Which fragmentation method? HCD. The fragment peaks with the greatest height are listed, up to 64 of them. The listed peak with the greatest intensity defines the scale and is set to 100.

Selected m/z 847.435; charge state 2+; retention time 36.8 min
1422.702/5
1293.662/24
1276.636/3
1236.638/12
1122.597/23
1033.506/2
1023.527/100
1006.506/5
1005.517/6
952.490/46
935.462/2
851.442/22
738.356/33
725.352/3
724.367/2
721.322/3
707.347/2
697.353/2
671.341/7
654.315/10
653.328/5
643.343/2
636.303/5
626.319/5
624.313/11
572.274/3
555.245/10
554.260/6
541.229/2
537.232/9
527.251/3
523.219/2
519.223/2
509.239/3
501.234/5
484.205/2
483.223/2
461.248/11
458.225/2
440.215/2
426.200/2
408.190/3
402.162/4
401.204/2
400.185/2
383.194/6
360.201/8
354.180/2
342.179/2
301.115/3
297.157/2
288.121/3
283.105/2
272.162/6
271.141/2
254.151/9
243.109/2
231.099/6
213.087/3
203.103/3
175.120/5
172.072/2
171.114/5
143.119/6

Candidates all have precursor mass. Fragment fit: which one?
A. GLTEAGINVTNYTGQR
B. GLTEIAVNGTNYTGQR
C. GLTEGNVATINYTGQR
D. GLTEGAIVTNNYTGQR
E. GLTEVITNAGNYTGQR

C, peptide GLTEGNVATINYTGQR. Per candidate, the matched b and y ions number 10 for A, 10 for B, 18 for C, 12 for D and 10 for E.

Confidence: 99%
Interpreted peaks:
* 175.120 = y(1)
* 360.201 = y(3)
* 461.248 = y(4)
* 624.313 = y(5)
* 738.356 = y(6)
* 851.442 = y(7)
* 952.490 = y(8)
* 1023.527 = y(9)
* 1122.597 = y(10)
* 1236.638 = y(11)
* 1293.662 = y(12)
* 1422.702 = y(13)
* 171.114 = b(2)
* 272.162 = b(3)
* 401.204 = b(4)
* 458.225 = b(5)
* 572.274 = b(6)
* 671.341 = b(7)
* 935.462 = y(8)-NH3
* 1005.517 = y(9)-H2O
* 1006.506 = y(9)-NH3
* 1276.636 = y(12)-NH3
* 254.151 = b(3)-H2O
* 383.194 = b(4)-H2O
* 440.215 = b(5)-H2O
* 554.260 = b(6)-H2O
* 555.245 = b(6)-NH3
* 653.328 = b(7)-H2O
* 654.315 = b(7)-NH3
* 724.367 = b(8)-H2O
* 725.352 = b(8)-NH3
* 143.119 = a(2)
* 643.343 = a(7)
* 172.072 = int(GN)
* 203.103 = int(TE-CO)
* 213.087 = int(TE-H2O)
* 231.099 = int(TE)
* 271.141 = int(GNV)
* 283.105 = int(EGN-H2O)
* 288.121 = int(TEG)
* 301.115 = int(EGN)
* 342.179 = int(GNVA)
* 400.185 = int(EGNV)
* 402.162 = int(TEGN)